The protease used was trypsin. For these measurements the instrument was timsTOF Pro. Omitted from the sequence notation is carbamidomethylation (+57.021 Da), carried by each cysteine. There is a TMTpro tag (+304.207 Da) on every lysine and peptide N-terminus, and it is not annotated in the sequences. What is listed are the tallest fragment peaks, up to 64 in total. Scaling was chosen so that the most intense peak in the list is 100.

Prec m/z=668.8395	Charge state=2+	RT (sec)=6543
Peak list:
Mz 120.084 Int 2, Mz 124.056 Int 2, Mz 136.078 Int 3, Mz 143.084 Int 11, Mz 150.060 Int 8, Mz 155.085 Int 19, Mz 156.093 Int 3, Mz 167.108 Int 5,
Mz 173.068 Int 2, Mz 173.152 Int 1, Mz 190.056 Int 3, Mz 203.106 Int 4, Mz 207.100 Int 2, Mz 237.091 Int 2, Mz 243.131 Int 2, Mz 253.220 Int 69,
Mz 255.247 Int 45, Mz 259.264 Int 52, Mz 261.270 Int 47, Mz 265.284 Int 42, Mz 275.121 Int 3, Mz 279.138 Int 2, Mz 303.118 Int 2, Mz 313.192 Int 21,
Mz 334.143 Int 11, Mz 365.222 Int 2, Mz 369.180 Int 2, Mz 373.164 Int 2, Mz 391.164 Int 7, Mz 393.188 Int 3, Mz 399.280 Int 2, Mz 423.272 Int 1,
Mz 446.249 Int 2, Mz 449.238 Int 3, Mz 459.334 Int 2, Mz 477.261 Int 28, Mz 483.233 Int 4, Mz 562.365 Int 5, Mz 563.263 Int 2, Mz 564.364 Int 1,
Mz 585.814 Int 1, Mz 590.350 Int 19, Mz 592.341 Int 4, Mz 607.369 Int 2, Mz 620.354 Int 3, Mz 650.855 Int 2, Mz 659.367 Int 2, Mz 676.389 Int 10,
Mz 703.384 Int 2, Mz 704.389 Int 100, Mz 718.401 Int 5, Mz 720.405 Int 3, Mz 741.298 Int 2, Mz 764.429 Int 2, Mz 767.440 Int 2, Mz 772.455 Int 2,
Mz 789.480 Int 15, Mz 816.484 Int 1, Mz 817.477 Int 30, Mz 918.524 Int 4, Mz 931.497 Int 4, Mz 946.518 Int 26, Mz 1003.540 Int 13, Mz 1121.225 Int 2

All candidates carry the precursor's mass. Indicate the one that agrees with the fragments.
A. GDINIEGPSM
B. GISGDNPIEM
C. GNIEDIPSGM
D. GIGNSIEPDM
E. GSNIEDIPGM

Pick A, GDINIEGPSM. The b and y ion matches total 10 for A, 1 for B, 4 for C, 1 for D and 2 for E.

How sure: high, 99%
Explained peaks: 150.060 [y1] | 237.091 [y2] | 334.143 [y3] | 391.164 [y4] | 477.261 [b2] | 590.350 [b3] | 704.389 [b4] | 789.480 [a5] | 817.477 [b5] | 918.524 [a6] | 946.518 [b6] | 1003.540 [b7]